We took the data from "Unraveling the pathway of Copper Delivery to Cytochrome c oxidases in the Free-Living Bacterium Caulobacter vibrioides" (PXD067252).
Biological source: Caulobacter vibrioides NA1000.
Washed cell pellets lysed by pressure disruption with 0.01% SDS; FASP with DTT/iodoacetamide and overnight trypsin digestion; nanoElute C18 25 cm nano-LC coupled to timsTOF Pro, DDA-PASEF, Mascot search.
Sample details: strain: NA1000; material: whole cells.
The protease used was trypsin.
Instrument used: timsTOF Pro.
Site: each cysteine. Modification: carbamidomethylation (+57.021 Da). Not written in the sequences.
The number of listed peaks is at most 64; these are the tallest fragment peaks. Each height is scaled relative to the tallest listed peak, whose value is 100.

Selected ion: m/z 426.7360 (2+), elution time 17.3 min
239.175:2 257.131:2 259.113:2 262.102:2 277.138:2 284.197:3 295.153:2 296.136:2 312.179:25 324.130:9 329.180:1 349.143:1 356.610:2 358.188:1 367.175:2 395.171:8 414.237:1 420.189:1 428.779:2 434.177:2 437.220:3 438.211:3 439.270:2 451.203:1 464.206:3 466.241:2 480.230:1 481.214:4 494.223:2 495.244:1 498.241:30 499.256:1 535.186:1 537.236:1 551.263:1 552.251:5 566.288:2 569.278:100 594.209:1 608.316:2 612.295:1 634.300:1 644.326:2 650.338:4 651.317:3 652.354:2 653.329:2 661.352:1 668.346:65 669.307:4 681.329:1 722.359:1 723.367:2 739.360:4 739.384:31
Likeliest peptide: LAVAGEHR
Chance of being right: 99%
Modifications: none | Chemical formula: C36H61N13O11 | Share of listed intensity explained: 78% | Bonds covered: 5 of 7 | Neutral mass: 851.457 Da | Order taken from the database: G5-E6, H7-R8
Marked peaks: 312.18 = y2 | 498.24 = y4 | 569.28 = y5 | 668.35 = y6 | 739.38 = y7 | 284.20 = b3 | 295.15 = y2-17 | 480.23 = y4-18 | 481.21 = y4-17 | 551.26 = y5-18 | 552.25 = y5-17 | 650.34 = y6-18 | 651.32 = y6-17 | 722.36 = y7-17 | 324.13 = internal GEH